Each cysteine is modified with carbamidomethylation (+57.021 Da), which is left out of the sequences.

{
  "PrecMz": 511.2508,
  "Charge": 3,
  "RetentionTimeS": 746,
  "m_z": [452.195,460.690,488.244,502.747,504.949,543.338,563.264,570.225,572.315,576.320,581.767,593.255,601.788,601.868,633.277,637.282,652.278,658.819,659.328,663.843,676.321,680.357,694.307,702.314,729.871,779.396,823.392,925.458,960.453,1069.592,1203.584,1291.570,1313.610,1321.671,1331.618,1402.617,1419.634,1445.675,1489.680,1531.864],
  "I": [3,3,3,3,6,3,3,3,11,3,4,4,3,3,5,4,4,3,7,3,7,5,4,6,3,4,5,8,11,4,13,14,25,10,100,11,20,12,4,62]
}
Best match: SIELEHFEERDK, 90%
PTMs: none; Elemental formula: C66H102N18O24; Calculated mass: 1530.7314 Da; Mass error: -0.6 ppm; Matched intensity: 37%; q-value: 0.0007; Protein match: Serine/threonine-protein kinase DCLK2 (Dclk2, Q6PGN3); Position in protein: 6-17; Measured neutral mass: 1530.731 Da
What each peak is: y(9)(2+) 601.788 | y(5) 676.321 | y(6) 823.392 | y(7) 960.453 | y(10)-H2O 1313.610 | y(10) 1331.618

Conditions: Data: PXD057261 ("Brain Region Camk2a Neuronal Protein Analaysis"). Sample species: Mus musculus. Brain tissue sonicated in urea/SDS lysis buffer, lipid and nucleic acid removal, pre-clearing, enrichment of azide-labelled proteins on DBCO agarose beads, digestion, desalting; nanoElute C18 25 cm, 32 min gradient, timsTOF Pro DDA-PASEF. Experimental condition: extract: BONCAT-labelled protein enrichment (DBCO beads). Digestion was done with trypsin. These spectra were measured on timsTOF Pro.